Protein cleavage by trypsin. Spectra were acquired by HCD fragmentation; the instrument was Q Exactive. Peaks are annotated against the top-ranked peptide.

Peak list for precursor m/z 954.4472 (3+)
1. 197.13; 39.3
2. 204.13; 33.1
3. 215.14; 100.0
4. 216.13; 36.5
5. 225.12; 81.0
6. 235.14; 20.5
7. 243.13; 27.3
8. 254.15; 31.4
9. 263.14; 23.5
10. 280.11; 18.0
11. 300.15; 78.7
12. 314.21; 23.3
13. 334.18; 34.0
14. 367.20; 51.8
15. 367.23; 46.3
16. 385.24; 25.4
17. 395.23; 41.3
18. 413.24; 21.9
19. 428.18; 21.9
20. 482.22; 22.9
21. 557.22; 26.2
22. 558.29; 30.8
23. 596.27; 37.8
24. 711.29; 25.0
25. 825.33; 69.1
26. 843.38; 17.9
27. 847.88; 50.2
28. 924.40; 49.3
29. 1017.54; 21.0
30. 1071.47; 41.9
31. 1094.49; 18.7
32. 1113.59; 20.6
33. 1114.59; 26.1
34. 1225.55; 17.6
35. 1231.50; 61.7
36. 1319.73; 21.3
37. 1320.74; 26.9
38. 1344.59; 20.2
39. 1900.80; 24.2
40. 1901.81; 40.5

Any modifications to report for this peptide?
Yes, modified as follows: carbamidomethylation on C16.

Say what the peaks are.
215.14 [a2] | 225.12 [b2-H2O] | 300.15 [b3] | 825.33 [y7] | 1231.50 [y10] | 367.20 [y3] | 924.40 [y8] | 1071.47 [y9] | 395.23 [b4-H2O] | 1901.81 [y16 13C] | 596.27 [y5] | 216.13 [internal SK] | 334.18 [internal GLY] | 204.13 [y2] | 558.29 [b5-H2O] | 243.13 [b2] | 557.22 [internal PDSQE] | 385.24 [a4] | 711.29 [y6] | 1900.80 [y16] | 263.14 [internal YV] | 482.22 [y4] | 428.18 [internal PDSQ] | 413.24 [b4] | 235.14 [internal YV-CO] | 1344.59 [y11]

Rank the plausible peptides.
#1 ELGLYVASKPDSQEIC(cam)FVNDNDYGK	0.99

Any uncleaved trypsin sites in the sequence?
No.

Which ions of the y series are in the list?
y2, y3, y4, y5, y6, y7, y8, y9, y10, y11 and y16.

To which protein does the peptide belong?
tRNA-specific 2-thiouridylase MnmA (mnmA, A3DDC8, Acetivibrio thermocellus), residues 188 to 212.

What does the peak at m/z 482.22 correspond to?
Ion y4 is the peak at m/z 482.22: the last 4 residues (DYGK), charge 1+.